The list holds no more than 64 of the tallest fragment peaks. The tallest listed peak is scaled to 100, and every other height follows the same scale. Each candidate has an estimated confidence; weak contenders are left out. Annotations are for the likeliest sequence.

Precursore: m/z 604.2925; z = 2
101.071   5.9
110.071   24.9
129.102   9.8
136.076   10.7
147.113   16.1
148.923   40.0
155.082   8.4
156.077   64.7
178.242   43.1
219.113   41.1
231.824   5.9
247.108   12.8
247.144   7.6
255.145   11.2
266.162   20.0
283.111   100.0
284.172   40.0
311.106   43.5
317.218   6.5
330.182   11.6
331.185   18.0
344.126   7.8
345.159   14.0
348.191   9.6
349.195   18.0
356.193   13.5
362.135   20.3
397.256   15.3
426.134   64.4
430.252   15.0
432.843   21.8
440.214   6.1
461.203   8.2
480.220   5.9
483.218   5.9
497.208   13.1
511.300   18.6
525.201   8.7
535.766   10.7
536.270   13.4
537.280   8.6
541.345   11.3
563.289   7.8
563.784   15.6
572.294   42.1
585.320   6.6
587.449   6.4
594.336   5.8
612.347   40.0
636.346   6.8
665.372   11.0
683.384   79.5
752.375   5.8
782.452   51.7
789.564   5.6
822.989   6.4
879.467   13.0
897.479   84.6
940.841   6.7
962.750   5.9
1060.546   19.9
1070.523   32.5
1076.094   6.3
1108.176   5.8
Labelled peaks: immonium H 110.071, y1-H2O 129.102, immonium Y 136.076, y1 147.113, b2-CH4SO 247.108, y2-H2O 266.162, a2 283.111, y2 284.172, b2 311.106, b3-CH4SO 362.135, y3 397.256, b3 426.134, b4-CH4SO 461.203, a4 497.208, y4 511.300, b4 525.201, precursor-CH4SO++ 572.294, y5-H2O 594.336, y5 612.347, y6-H2O 665.372, y6 683.384, y7 782.452, y8-H2O 879.467, y8 897.479, y9 1060.546
Matches: {"M(+15.99)YDVATNLHK": 0.99}
Modified residues: oxidation on M1 | Chemical formula: C52H82N14O17S | Precursor error: +0.1 ppm | Neutral mass: 1206.570 Da | Order not shown by the fragments: none

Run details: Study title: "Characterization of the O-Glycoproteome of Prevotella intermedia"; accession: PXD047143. Sample origin: Prevotella intermedia ATCC 25611 = DSM 20706. Sample conditions: strain: ATCC 25611. Protein digestion was performed with trypsin. Acquisition: HCD on Orbitrap Fusion Lumos.